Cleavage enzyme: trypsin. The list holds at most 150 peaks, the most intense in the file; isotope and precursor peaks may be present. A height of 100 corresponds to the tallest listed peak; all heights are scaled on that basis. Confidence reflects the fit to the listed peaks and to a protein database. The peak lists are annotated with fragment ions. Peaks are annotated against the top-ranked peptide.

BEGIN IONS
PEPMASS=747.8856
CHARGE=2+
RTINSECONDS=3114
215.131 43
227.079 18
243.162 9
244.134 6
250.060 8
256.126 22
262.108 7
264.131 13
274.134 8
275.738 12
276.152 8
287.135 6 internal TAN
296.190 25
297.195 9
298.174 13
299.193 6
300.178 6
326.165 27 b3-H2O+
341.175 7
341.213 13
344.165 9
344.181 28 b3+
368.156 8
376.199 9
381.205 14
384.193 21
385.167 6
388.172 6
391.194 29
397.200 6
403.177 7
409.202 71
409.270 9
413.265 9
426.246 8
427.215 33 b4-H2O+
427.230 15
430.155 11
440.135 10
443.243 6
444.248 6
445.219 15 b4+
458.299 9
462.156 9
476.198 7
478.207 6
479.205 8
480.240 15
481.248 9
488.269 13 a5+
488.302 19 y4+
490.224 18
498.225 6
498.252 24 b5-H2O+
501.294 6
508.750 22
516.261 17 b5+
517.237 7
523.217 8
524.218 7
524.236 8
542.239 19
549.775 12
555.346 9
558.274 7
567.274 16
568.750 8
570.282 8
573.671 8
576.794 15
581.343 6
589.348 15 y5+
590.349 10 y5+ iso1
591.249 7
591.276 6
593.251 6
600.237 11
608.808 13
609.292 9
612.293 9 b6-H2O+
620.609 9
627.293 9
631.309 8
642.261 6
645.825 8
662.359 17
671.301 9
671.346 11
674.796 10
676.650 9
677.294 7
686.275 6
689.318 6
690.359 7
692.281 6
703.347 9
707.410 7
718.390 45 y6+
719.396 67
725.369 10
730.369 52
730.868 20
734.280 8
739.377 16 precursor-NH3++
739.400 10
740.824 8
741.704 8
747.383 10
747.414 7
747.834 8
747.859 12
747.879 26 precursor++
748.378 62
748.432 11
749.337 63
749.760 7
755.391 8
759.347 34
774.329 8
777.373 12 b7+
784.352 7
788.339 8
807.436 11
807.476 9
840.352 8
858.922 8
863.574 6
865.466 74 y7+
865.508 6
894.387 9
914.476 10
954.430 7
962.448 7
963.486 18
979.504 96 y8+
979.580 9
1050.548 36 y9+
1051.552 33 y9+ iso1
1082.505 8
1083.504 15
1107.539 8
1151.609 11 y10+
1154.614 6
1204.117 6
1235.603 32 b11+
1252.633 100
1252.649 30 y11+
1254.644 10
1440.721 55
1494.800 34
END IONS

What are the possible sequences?
EITTANFETEVLK
Estimated confidence: 99%